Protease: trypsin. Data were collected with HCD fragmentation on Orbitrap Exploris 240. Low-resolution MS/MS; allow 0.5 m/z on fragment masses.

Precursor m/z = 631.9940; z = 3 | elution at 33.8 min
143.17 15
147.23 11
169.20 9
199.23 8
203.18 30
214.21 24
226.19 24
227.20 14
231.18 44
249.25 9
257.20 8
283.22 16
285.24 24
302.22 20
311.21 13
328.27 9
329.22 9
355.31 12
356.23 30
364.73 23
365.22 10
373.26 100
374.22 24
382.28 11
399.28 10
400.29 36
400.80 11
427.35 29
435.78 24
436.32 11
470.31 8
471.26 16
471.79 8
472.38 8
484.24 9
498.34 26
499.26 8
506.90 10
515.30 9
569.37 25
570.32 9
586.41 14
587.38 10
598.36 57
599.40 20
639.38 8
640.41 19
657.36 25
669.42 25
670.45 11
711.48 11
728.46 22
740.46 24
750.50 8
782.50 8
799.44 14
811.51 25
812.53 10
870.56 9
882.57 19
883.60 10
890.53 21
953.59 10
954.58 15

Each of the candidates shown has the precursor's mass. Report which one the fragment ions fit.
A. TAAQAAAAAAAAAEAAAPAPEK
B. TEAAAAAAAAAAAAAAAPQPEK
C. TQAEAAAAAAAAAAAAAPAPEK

B, which is TEAAAAAAAAAAAAAAAPQPEK.

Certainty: high
Matched peaks:
147.23 y1
203.18 a2
231.18 b2
302.22 b3
355.31 y3-18 or b4-18
356.23 y3-17 or b4-17
373.26 y3 or b4
400.29 b10^2
435.78 b11^2
471.26 b12^2
506.90 b13^2
515.30 b6
586.41 b7
598.36 y5
599.40 y5 iso1
639.38 b8-18
657.36 b8
669.42 y6
670.45 y6 iso1
728.46 b9
740.46 y7
782.50 b10-17
799.44 b10
811.51 y8
812.53 y8 iso1
870.56 b11
882.57 y9
883.60 y9 iso1
953.59 y10